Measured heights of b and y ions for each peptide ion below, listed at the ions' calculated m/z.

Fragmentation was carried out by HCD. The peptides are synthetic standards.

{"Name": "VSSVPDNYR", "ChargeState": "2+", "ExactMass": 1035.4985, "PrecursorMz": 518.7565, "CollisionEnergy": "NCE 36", "productMz": [175.119, 187.108, 274.140, 332.656, 338.182, 452.225, 567.252, 664.305, 763.373, 850.405, 937.437], "I": [7, 11, 3, 17, 2, 28, 7, 100, 5, 23, 18], "assignment": ["y1", "b2", "b3", "y5++", "y2", "y3", "y4", "y5", "y6", "y7", "y8"]}

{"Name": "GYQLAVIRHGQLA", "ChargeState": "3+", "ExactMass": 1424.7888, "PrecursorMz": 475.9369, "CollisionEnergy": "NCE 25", "productMz": [203.139, 221.092, 349.151, 397.735, 447.269, 451.266, 482.788, 525.278, 539.330, 603.359, 612.336, 668.878, 681.379, 794.463, 893.532, 964.569], "I": [6, 24, 10, 2, 9, 4, 28, 5, 72, 100, 10, 4, 5, 9, 7, 9], "assignment": ["y2", "b2", "b3", "y7++", "y8++", "b8++", "y9++", "y5", "y10++", "y11++", "b11++", "b12++", "y6", "y7", "y8", "y9"]}

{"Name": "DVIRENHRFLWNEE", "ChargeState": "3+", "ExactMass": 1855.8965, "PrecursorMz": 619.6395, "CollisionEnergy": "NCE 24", "productMz": [148.060, 215.103, 277.103, 391.146, 432.720, 510.770, 577.225, 584.305, 613.330, 640.847, 727.373, 733.886, 790.908, 821.908, 855.429, 864.432], "I": [38, 2, 8, 7, 4, 12, 5, 6, 6, 43, 2, 50, 100, 5, 83, 2], "assignment": ["y1", "b2", "y2", "y3", "b7++", "b8++", "y4", "b9++", "b5", "b10++", "b6", "b11++", "b12++", "y12++", "b13++", "b7"]}

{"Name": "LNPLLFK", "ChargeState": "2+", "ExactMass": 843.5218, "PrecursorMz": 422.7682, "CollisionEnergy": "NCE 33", "productMz": [147.113, 228.134, 294.181, 309.205, 325.187, 407.265, 438.271, 520.349, 617.402, 731.445], "I": [24, 34, 54, 26, 9, 46, 5, 22, 100, 13], "assignment": ["y1", "b2", "y2", "y5++", "b3", "y3", "b4", "y4", "y5", "y6"]}

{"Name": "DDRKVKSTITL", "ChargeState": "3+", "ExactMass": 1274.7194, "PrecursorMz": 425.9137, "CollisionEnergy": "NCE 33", "productMz": [132.102, 231.061, 233.150, 307.666, 371.714, 387.162, 415.230, 465.754, 515.257, 522.296, 572.820, 614.326, 742.421, 829.453, 930.500], "I": [100, 3, 59, 3, 14, 5, 4, 37, 6, 86, 38, 10, 12, 3, 4], "assignment": ["y1", "b2", "y2", "b5++", "b6++", "b3", "b7++", "b8++", "b4", "b9++", "b10++", "b5", "b6", "b7", "b8"]}

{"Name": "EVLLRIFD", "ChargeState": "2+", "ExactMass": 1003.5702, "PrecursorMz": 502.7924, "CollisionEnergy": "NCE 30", "productMz": [134.045, 229.118, 281.113, 342.202, 388.737, 438.271, 550.298, 611.388, 663.382, 724.472, 776.466, 871.540, 875.535], "I": [15, 20, 18, 3, 10, 1, 45, 5, 61, 7, 100, 2, 2], "assignment": ["y1", "b2", "y2", "b3", "y6++", "y7++", "y4", "b5", "y5", "b6", "y6", "b7", "y7"]}

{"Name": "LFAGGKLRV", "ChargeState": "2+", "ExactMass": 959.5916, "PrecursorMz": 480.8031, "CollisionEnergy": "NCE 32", "productMz": [118.086, 261.160, 274.187, 286.698, 315.208, 332.197, 350.727, 387.271, 424.261, 515.366, 572.388, 629.409, 700.446, 847.515], "I": [3, 25, 2, 2, 13, 3, 32, 5, 34, 2, 8, 45, 100, 15], "assignment": ["y1", "b2", "y2", "y5++", "y6++", "b3", "y7++", "y3", "y8++", "y4", "y5", "y6", "y7", "y8"]}

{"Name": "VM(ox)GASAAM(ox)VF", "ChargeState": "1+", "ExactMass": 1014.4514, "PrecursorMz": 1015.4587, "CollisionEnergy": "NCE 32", "productMz": [166.086, 247.111, 265.155, 304.133, 375.170, 462.202, 483.227, 533.239, 604.276, 751.311, 769.355, 850.380], "I": [49, 78, 11, 56, 55, 22, 12, 48, 100, 68, 12, 19], "assignment": ["y1", "b2", "y2", "b3", "b4", "b5", "y4", "b6", "b7", "b8", "y8", "b9"]}

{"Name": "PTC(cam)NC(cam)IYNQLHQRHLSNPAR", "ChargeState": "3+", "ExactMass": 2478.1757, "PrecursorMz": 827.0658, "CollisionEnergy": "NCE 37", "productMz": [175.119, 199.108, 343.209, 473.181, 544.284, 608.326, 657.368, 664.868, 728.898, 785.919, 794.427, 867.451, 923.993, 1004.008, 1061.030, 1141.045, 1191.569], "I": [58, 11, 12, 10, 15, 35, 10, 16, 15, 46, 58, 100, 57, 29, 58, 60, 51], "assignment": ["y1", "b2", "y3", "b4", "y5", "y10++", "y6", "y11++", "y12++", "y13++", "y7", "y14++", "y15++", "y16++", "y17++", "y18++", "y19++"]}

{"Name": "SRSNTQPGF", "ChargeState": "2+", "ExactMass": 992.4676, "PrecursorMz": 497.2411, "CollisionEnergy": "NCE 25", "productMz": [166.086, 223.108, 320.160, 337.664, 386.191, 414.702, 445.215, 546.263, 674.322, 828.396], "I": [6, 2, 78, 4, 3, 2, 1, 4, 100, 6], "assignment": ["y1", "y2", "y3", "b6++", "b7++", "b8++", "b4", "b5", "b6", "b8"]}